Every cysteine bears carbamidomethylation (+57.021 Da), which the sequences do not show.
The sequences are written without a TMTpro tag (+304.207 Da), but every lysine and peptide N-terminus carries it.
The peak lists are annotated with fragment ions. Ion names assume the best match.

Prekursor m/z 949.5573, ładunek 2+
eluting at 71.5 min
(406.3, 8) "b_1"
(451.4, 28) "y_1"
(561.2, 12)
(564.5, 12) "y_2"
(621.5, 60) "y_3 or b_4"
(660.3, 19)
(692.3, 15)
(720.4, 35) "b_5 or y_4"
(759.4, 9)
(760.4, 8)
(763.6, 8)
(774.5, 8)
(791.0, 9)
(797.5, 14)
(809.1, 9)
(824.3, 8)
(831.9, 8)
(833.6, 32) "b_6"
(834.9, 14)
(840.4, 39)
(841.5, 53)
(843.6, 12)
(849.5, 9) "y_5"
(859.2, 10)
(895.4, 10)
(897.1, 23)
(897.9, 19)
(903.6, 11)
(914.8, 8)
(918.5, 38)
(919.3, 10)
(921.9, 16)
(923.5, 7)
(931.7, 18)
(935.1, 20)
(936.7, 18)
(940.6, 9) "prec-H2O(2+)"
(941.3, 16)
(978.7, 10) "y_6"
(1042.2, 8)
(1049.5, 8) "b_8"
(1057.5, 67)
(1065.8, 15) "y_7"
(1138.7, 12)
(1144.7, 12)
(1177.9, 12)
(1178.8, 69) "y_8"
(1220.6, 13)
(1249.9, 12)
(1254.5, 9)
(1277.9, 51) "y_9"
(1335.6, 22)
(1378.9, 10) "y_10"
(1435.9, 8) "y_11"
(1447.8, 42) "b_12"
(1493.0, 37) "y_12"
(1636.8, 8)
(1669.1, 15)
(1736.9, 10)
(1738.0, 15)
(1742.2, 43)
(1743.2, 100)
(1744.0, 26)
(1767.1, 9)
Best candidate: TGGTVISEEVGLK, probability 99%
Explained intensity: 34%
Bond coverage: 10 of 12
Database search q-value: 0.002
From protein: Chaperonin GroEL (groL, A0A5P2AT64)
Location: 294-306
Observed mass: 1897.100 Da
Peptide ends: one end was not made by the enzyme
Order not fixed by the main ion series: E9-G11

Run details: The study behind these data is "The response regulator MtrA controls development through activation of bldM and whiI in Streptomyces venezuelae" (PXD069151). In terms of species, the sample is from Streptomyces venezuelae. Sample conditions: strain: NRRL B-65442; material: mycelium from agar colonies; time: 5 days; mixed channels: wild type and mtrA deletion, each on MYM agar and R2YE agar; genome: NZ_CP018074.1. Cleaved with trypsin. The spectra come from Orbitrap Eclipse, and fragmentation was by CID. Fragment masses are of low resolution, good to about 0.5 m/z.